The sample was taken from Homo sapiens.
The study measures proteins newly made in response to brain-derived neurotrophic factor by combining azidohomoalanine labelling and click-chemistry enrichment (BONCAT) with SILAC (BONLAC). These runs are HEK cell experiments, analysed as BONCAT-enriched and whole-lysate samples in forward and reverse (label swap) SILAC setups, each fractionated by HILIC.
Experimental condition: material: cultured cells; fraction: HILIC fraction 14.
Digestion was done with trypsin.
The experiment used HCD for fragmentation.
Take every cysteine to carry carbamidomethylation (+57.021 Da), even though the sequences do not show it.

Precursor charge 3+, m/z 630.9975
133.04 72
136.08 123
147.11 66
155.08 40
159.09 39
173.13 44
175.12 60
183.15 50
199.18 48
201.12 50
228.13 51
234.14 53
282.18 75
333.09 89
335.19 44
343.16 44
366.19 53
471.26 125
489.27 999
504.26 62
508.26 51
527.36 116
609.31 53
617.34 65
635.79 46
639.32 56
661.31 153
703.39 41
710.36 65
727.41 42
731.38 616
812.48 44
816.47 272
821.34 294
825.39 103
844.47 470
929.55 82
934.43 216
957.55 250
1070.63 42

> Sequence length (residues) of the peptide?
Its length is 17 residues.

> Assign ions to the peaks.
y5 (489.27); b6 (731.38); b7 (844.47); y8 (821.34); a7 (816.47); b8 (957.55); y9 (934.43); y7 (661.31); y5-18 (471.26); int(CGD) (333.09); a8 (929.55); imm. C(cam) (133.04); y1 (147.11); b5 (617.34); b4 (504.26); y2 (234.14); b6^2 (366.19); int(IN) (228.13); y3 (335.19); int(PGTS) (343.16); b9 (1070.63); int(PG) (155.08)

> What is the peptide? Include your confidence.
1. FRAEINILLCGDPGTSK, firm